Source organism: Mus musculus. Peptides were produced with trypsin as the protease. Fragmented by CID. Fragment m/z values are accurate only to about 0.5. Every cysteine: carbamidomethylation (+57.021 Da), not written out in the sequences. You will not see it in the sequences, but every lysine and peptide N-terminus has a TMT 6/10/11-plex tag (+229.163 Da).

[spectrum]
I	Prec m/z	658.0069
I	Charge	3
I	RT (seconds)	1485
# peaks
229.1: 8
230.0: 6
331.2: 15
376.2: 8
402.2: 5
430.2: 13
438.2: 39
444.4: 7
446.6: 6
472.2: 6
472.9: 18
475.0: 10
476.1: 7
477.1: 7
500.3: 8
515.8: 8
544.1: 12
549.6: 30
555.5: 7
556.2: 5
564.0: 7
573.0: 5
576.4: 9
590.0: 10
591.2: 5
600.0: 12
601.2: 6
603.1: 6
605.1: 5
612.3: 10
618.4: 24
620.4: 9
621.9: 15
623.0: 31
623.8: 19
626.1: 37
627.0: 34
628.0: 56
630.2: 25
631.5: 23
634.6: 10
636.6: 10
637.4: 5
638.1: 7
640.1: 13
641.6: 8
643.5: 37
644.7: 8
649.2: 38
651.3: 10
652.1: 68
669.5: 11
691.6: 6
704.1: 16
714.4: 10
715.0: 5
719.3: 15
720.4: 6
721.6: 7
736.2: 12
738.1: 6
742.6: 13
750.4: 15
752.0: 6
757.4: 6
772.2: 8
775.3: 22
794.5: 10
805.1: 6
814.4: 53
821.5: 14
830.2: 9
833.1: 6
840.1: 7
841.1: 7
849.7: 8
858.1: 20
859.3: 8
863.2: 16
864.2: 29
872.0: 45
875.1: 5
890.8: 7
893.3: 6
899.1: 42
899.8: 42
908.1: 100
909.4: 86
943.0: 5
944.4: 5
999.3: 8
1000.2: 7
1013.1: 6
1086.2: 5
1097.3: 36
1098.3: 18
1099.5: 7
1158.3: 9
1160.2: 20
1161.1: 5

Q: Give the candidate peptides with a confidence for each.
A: TVCERPGPAACAQVAR
ID confidence: 0.99

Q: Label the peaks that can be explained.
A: 229.1 y2-NH3, 331.2 b1, 430.2 b2, 438.2 b5++, 472.2 y9++, 549.6 y11++, 564.0 b8++, 626.1 b10-H2O++, 652.1 precursor-H2O+++, 715.0 b11++, 719.3 b4, 720.4 b4 isotope, 750.4 b12++, 757.4 y7-H2O, 772.2 y14++, 775.3 y7, 814.4 b13++, 821.5 y15++, 864.2 b14++, 899.8 b15++

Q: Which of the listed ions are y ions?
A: y7, y9, y11, y14 and y15.